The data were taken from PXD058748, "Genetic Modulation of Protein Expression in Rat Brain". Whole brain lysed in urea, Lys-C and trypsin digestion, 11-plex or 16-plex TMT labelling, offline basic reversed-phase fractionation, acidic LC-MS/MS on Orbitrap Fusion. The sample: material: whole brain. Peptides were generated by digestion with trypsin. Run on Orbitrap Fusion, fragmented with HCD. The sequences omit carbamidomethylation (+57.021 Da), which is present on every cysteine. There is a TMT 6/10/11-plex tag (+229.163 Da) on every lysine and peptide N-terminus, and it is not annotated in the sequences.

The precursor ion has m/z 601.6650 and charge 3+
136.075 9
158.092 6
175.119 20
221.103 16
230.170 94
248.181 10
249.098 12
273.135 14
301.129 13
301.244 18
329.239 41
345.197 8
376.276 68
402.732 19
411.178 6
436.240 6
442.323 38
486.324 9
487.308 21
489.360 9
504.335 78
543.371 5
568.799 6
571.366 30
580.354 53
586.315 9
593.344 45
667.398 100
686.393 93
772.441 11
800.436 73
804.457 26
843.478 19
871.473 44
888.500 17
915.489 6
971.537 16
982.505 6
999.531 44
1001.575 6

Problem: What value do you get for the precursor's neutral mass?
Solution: The expression (m/z − 1.00728) × 3 evaluates to 1801.973 Da.

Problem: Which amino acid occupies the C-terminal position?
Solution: K (lysine).

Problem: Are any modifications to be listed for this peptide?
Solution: None to report.

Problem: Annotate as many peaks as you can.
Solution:
- 376.276: y_1
- 504.335: y_2
- 667.398: y_3
- 804.457: y_4
- 402.732: y_4^2
- 329.239: b_1
- 442.323: b_2
- 571.366: b_3
- 686.393: b_4
- 800.436: b_5
- 871.473: b_6
- 999.531: b_7
- 568.799: b_8^2
- 486.324: y_2-H2O
- 487.308: y_2-NH3
- 915.489: y_5-NH3
- 982.505: b_7-NH3
- 301.244: a_1
- 543.371: a_3
- 772.441: a_5
- 843.478: a_6
- 971.537: a_7
- 273.135: internal-HY-CO
- 301.129: internal-HY
- 136.075: Y immonium
- 230.170: tag ion

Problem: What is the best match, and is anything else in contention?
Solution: VIEDNAQHYQK
Probability correct: 0.99
Could also be: none in contention

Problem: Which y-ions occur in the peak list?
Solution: y1, y2, y3 and y4.

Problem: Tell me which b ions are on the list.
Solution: b1, b2, b3, b4, b5, b6, b7 and b8.